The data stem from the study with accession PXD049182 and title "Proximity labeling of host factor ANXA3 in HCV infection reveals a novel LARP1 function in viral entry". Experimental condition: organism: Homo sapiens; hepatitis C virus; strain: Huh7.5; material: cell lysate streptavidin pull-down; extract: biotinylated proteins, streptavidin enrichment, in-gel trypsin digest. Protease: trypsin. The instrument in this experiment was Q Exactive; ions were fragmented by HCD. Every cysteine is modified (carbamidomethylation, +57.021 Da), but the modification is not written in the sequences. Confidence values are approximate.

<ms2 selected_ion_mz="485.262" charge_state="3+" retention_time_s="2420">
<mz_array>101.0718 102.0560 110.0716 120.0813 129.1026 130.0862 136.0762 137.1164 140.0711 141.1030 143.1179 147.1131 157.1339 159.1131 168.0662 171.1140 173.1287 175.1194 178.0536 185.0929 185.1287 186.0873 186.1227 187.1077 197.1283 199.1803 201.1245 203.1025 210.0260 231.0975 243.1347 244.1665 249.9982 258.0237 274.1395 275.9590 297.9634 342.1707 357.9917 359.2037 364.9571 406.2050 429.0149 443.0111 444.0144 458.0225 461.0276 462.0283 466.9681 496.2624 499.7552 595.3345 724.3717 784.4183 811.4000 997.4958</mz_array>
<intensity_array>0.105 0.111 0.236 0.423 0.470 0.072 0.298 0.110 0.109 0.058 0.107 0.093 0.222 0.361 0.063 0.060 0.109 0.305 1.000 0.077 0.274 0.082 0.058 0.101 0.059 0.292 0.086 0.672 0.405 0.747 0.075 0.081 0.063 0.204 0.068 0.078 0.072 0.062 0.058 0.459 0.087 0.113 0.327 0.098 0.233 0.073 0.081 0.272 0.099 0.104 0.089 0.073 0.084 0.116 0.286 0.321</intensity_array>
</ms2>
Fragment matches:
231.0975,b2
203.1025,a2
359.2037,y3
997.4958,y9
175.1194,y1
811.4000,y7
110.0716,imm(H)
406.2050,y7(2+)
102.0560,imm(E)
496.2624,y4
724.3717,y6
595.3345,y5
274.1395,SVS internal
342.1707,y3-17
First choice: TELISVSEVHPSR
Reliability: high
PTMs: none | Elemental formula: C62H104N18O22 | Monoisotopic mass: 1452.7573 Da | Explained intensity: 34% | Protein match: Signal transducer and activator of transcription 1-alpha/beta (STAT1, P42224) | Protein positions: 704-716 | Observed mass: 1452.764 Da | Order not shown by the fragments: T1-E2, S5-V6, P11-S12